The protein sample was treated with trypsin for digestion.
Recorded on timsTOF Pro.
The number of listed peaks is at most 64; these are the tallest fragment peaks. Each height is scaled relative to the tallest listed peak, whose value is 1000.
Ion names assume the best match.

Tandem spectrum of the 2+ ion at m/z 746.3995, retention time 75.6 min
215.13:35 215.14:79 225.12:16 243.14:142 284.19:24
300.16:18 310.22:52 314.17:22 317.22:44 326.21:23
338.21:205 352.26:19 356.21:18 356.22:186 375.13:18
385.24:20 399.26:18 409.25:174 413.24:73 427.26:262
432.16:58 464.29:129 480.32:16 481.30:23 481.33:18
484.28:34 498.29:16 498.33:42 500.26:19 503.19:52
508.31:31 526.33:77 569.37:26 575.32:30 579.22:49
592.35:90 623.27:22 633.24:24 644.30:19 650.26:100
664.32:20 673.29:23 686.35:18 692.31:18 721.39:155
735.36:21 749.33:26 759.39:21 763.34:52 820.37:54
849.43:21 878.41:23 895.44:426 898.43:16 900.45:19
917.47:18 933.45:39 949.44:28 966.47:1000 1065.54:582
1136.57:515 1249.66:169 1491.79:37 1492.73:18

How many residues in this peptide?
Residues: 13.

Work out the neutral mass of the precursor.
Neutral mass = 2 × (m/z − 1.00728) = 1490.784 Da.

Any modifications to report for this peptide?
Yes. Reportable: propionamide on C7.

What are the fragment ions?
| m/z | ion |
|---|---|
| 317.22 | y3 |
| 464.29 | y4 |
| 592.35 | y5 |
| 721.39 | y6 |
| 895.44 | y7 |
| 966.47 | y8 |
| 1065.54 | y9 |
| 1136.57 | y10 |
| 1249.66 | y11 |
| 243.14 | b2 |
| 356.22 | b3 |
| 427.26 | b4 |
| 526.33 | b5 |
| 900.45 | b8 |
| 575.32 | y5-NH3 |
| 878.41 | y7-NH3 |
| 949.44 | y8-NH3 |
| 225.12 | b2-H2O |
| 338.21 | b3-H2O |
| 409.25 | b4-H2O |
| 508.31 | b5-H2O |
| 215.14 | a2 |
| 399.26 | a4 |
| 498.33 | a5 |
| 1491.79 | precursor |
| 375.13 | internal AC(+71.04)E |
| 432.16 | internal C(+71.04)EQ |
| 503.19 | internal AC(+71.04)EQ |
| 579.22 | internal C(+71.04)EQF |

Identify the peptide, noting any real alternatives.
- ELLAVAC(+71.04)EQFLGK: 99%

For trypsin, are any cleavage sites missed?
Count: 0.

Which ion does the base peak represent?
It is y8 at m/z 966.47: the last 8 residues (ACEQFLGK), charge 1+.

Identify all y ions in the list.
y3, y4, y5, y6, y7, y8, y9, y10 and y11.